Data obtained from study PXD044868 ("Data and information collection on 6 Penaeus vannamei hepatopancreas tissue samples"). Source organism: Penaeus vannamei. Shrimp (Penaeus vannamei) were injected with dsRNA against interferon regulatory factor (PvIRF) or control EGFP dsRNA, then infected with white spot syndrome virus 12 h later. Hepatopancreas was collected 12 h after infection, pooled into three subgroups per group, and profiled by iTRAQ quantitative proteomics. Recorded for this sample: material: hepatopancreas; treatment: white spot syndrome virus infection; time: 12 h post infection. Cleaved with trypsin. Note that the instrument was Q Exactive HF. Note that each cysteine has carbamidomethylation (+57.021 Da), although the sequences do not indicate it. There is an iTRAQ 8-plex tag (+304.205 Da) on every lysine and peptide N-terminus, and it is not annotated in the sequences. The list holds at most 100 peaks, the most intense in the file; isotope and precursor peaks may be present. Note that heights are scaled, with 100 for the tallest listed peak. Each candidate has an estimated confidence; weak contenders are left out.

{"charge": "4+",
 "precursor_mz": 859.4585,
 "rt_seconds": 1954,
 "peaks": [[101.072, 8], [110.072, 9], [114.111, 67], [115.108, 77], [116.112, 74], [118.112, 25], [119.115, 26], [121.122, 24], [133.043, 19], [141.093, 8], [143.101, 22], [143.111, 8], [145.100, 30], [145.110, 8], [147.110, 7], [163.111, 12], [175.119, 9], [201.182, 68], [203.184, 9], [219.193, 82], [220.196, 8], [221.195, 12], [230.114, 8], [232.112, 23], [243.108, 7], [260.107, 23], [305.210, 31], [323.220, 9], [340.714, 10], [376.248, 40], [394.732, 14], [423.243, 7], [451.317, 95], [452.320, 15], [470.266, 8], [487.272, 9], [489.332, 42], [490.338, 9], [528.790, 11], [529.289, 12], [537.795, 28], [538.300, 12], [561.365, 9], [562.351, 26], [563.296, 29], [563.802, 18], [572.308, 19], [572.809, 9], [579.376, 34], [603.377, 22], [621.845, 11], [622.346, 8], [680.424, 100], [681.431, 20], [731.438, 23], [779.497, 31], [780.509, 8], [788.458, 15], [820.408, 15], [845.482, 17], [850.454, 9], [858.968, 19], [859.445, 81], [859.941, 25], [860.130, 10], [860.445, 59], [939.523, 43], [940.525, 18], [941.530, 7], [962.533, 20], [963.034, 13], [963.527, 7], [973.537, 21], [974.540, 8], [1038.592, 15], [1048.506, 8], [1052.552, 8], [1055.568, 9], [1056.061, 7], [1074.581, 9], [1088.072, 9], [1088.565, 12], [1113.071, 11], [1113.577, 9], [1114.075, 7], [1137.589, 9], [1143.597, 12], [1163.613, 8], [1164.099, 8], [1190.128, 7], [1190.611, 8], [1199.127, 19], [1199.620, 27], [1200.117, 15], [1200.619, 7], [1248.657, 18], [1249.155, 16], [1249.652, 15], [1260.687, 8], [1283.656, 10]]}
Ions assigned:
101.072	immonium Q
114.111	reporter ion
115.108	reporter ion
116.112	reporter ion
118.112	reporter ion
119.115	reporter ion
121.122	reporter ion
133.043	immonium C(cam)
230.114	int QT
232.112	int VC-CO
243.108	int NQ
260.107	int VC
305.210	intact tag
340.714	y(3)²⁺
376.248	b(1)
451.317	y(1)
452.320	y(1)+i
470.266	y(5)²⁺
489.332	b(2)
490.338	b(2)+i
561.365	y(2)-H2O
562.351	y(2)-NH3
579.376	y(2)
603.377	b(3)
680.424	y(3)
681.431	y(3)+i
731.438	b(4)
779.497	y(4)
788.458	b(5)
845.482	b(6)
939.523	y(5)
940.525	y(5)+i
941.530	y(5)+2i
962.533	b(13)²⁺
963.034	b(13)²⁺+i
963.527	b(13)²⁺+2i
973.537	b(7)
974.540	b(7)+i
1038.592	y(6)
1052.552	y(13)²⁺
1055.568	b(15)²⁺
1056.061	b(15)²⁺+i
1074.581	b(8)
1088.072	y(14)²⁺
1088.565	y(14)²⁺+i
1113.071	b(16)²⁺
1113.577	b(16)²⁺+i
1114.075	b(16)²⁺+2i
1137.589	y(15)²⁺
1143.597	b(9)-H2O
1163.613	b(17)²⁺
1190.128	b(18)-H2O²⁺
1190.611	b(18)-NH3²⁺
1199.127	b(18)²⁺
1199.620	b(18)²⁺+i
1200.117	b(18)²⁺+2i
1200.619	b(18)²⁺+3i
1248.657	b(19)²⁺
1249.155	b(19)²⁺+i
1249.652	b(19)²⁺+2i
1260.687	b(10)
Putative peptide: AINQGGQTSVACKGEDTAVCVTQK
Conf.: 99%
Other contenders: none close
Modifications: only the fixed ones; Explained intensity: 64%; Backbone bonds with an ion: 21 of 23; Protein match: Putative proteasome subunit alpha type-6-like (C7M84_020426, A0A3R7LSG6); Residues: 8-31; Species: Penaeus vannamei; Order not shown by the fragments: C12-K13, G14-E15